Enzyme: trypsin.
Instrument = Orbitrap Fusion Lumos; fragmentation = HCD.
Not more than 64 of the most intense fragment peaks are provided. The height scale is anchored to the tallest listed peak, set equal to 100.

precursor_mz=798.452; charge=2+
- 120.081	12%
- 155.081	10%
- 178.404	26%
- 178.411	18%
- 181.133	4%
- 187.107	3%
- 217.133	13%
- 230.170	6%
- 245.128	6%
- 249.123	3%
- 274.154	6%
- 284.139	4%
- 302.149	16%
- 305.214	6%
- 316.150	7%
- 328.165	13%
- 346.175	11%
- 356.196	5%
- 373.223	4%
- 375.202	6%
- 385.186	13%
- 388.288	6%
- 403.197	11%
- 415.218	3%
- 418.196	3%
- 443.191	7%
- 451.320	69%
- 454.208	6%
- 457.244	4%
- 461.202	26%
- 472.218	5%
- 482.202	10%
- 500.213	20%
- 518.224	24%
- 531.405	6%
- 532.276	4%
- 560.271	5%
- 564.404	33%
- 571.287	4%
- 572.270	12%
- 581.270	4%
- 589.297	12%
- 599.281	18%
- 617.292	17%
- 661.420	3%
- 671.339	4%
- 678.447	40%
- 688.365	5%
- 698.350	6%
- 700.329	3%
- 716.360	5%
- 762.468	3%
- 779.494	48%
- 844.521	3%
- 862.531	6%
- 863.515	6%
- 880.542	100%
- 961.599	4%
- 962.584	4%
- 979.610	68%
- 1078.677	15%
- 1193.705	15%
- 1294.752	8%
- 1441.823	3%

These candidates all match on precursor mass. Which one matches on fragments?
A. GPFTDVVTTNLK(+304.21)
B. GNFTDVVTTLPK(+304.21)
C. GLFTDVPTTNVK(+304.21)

Answer: A
Matches among the b and y ions: 16 for A, 1 for B and 1 for C.

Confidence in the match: 99%
Marked peaks: 120.081: immonium F | 155.081: b(2) | 217.133: internal PF-CO | 245.128: internal PF | 249.123: internal FT | 274.154: a(3) | 284.139: b(3)-H2O | 302.149: b(3) | 305.214: intact tag | 316.150: internal TDV | 328.165: internal PFT-H2O | 346.175: internal PFT | 375.202: a(4) | 385.186: b(4)-H2O | 403.197: b(4) | 415.218: internal TDVV | 451.320: y(1) | 461.202: internal PFTD | 500.213: b(5)-H2O | 518.224: b(5) | 560.271: internal PFTDV | 564.404: y(2) | 589.297: a(6) | 599.281: b(6)-H2O | 617.292: b(6) | 661.420: y(3)-NH3 | 678.447: y(3) | 688.365: a(7) | 698.350: b(7)-H2O | 716.360: b(7) | 762.468: y(4)-NH3 | 779.494: y(4) | 862.531: y(5)-H2O | 863.515: y(5)-NH3 | 880.542: y(5) | 961.599: y(6)-H2O | 962.584: y(6)-NH3 | 979.610: y(6) | 1078.677: y(7) | 1193.705: y(8) | 1294.752: y(9) | 1441.823: y(10)